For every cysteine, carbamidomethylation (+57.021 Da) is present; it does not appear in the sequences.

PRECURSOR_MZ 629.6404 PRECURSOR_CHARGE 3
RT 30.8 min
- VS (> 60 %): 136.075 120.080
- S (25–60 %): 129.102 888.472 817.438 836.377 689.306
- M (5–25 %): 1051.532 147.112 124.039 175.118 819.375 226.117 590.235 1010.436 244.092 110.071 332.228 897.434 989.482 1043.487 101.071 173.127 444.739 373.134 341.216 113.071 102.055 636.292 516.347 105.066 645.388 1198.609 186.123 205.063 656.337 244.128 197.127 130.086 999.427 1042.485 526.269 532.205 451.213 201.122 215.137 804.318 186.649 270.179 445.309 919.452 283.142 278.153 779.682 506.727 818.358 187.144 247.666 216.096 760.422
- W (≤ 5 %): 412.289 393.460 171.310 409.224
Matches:
- DKSSGDVFYAGDEAIGKK, confident
Modifications: none
Precursor error: -3.4 ppm
Bonds covered: 12 of 17
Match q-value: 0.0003
Observed mass: 1885.899 Da
Interpreted peaks: y1 +K (147.112); y3 +GK (332.228); y4 +I (445.309); y5 +A (516.347); y6 +E (645.388); y7 +D (760.422); y8 +G (817.438); y8^2 (409.224); y9 +A (888.472); y9^2 (444.739); y10 +Y (1051.532); y10^2 (526.269); y11 +F (1198.609); b2 +DK (244.128); b6 (590.235); b7 +V (689.306); b8 +F (836.377); b9 +Y (999.427); y1-H2O (129.102); y1-NH3 (130.086); b2-H2O (226.117); b8-H2O (818.358); internal GK (186.123); internal AGD (244.092); internal AGDE (373.134); immonium E (102.055); immonium F (120.080); immonium Y (136.075)

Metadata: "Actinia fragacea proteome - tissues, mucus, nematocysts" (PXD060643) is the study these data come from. Organism of origin: Actinia fragacea. The digestion used trypsin. Instrument | Q Exactive HF.